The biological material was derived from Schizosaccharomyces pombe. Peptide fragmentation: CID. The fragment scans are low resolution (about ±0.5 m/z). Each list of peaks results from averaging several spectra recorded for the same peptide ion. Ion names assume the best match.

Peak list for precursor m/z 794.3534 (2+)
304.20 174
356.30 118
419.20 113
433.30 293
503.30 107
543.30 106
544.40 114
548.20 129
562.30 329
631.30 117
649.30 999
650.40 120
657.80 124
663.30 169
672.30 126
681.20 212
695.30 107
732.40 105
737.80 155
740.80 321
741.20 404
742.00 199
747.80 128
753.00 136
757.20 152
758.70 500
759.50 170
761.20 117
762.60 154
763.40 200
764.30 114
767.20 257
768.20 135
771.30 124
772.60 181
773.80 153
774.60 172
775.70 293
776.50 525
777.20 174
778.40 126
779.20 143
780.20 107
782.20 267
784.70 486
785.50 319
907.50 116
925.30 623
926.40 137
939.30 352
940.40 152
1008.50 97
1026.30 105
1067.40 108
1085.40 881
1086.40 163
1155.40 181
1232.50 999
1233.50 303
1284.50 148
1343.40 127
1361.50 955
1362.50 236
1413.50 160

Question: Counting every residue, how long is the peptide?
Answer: 12 amino acid residues.

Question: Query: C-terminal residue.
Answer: Arginine (R).

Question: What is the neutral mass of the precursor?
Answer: Applying (m/z − 1.00728) × 2 yields 1586.692 Da.

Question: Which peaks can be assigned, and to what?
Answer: 304.20 is y2; 433.30 is y3; 562.30 is y4; 649.30 is y5; 925.30 is y7; 1085.40 is y8; 543.30 is y8^2; 1232.50 is y9; 1361.50 is y10; 681.20 is y10^2; 737.80 is y11^2; 356.30 is b3; 503.30 is b4; 663.30 is b5; 939.30 is b7; 1026.30 is b8; 1155.40 is b9; 1284.50 is b10; 1413.50 is b11; 631.30 is y5-H2O; 1067.40 is y8-H2O; 1008.50 is b8-H2O; 650.40 is y5 iso1; 926.40 is y7 iso1; 940.40 is b7 iso1; 1086.40 is y8 iso1; 1233.50 is y9 iso1; 1362.50 is y10 iso1

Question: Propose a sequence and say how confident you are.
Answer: IIEFC[+57.0215]EFSEEER (99%)